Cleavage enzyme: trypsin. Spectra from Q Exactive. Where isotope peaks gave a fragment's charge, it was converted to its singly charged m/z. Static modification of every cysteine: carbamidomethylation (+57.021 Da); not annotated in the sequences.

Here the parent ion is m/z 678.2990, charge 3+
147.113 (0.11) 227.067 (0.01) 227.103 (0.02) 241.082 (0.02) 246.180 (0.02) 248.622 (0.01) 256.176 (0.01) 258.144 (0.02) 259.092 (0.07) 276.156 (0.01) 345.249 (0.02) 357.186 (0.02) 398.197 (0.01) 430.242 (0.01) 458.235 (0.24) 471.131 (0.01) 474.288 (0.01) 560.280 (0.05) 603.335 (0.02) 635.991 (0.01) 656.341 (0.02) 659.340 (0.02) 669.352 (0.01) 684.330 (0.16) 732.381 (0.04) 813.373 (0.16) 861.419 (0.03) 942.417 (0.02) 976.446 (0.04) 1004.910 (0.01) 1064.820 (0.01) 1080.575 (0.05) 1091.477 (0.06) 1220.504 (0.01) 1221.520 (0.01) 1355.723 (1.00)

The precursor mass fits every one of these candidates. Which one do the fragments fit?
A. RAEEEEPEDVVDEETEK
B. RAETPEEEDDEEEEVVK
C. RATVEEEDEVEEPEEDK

RAETPEEEDDEEEEVVK, labeled B. Looking at matched b and y ions, we get 3 for A, 15 for B and 1 for C.

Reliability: 0.99
Annotation: 458.235 b4; 813.373 b7; 684.330 b6; 147.113 y1; 259.092 EE internal; 1091.477 y9; 976.446 y8; 732.381 y6; 861.419 y7; 241.082 EE-H2O internal; 603.335 y5; 942.417 b8; 227.103 PE internal; 246.180 y2; 357.186 b3; 345.249 y3; 474.288 y4; 1220.504 y10; 430.242 a4